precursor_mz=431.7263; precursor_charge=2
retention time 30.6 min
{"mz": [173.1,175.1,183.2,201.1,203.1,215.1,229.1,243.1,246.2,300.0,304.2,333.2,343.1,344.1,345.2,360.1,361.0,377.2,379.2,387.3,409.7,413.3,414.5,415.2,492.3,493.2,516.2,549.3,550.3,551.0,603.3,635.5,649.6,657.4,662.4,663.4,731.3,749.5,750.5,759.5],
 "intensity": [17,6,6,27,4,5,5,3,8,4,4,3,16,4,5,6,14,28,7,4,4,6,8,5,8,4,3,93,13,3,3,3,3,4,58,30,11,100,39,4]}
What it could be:
1. ISIGDMAR, secure, 99%
Calculated mass: 861.4378 Da; Explained intensity: 79%; Bonds covered: 7 of 7; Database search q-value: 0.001; Residues whose order the peaks leave open: none
Labelled peaks:
  175.1 y(1)
  246.2 y(2)
  377.2 y(3)
  492.3 y(4)
  549.3 y(5)
  662.4 y(6)
  749.5 y(7)
  201.1 b(2)
  229.1 y(2)-NH3
  360.1 y(3)-NH3
  731.3 y(7)-H2O
  183.2 b(2)-H2O
  173.1 a(2)
  550.3 y(5) M+1
  663.4 y(6) M+1
  750.5 y(7) M+1

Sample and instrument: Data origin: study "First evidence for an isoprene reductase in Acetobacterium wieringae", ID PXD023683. The proteins had been digested by trypsin. Spectra were acquired by HCD fragmentation; the instrument was Orbitrap Fusion Lumos. MS2 resolution: low (0.5 m/z tolerance).